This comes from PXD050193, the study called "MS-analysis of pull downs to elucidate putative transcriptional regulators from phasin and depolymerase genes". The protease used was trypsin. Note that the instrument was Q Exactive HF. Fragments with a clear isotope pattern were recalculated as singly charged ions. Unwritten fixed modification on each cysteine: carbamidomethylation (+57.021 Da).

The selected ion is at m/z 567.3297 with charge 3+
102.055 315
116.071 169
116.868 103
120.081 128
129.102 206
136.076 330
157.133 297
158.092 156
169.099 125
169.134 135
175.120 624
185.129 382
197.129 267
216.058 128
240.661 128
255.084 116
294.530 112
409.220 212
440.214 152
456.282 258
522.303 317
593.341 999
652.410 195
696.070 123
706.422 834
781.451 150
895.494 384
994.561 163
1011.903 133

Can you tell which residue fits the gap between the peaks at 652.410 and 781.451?
The match is glutamate (E): gap 129.041, residue mass 129.043.

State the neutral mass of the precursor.
A neutral mass of 1698.967 Da follows from (m/z − 1.00728) × 3.

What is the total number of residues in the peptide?
The peptide is 15 residues long.

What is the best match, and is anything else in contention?
KIDVPVENVLAIYAR
Certainty: 0.99

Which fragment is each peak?
102.055 = imm E; 136.076 = imm Y; 157.133 = int LA-28; 158.092 = y1-17; 169.134 = int VP-28; 175.120 = y1; 185.129 = int LA; 197.129 = int VP; 409.220 = y3; 440.214 = int PVEN; 456.282 = b4; 522.303 = y4; 593.341 = y5; 652.410 = b6; 706.422 = y6; 781.451 = b7; 895.494 = b8; 994.561 = b9

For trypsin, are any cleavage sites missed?
No cut occurred after K1, so the count is 1.

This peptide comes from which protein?
ClpXP protease specificity-enhancing factor (sspB, Q0K6A9), residues 78 to 92.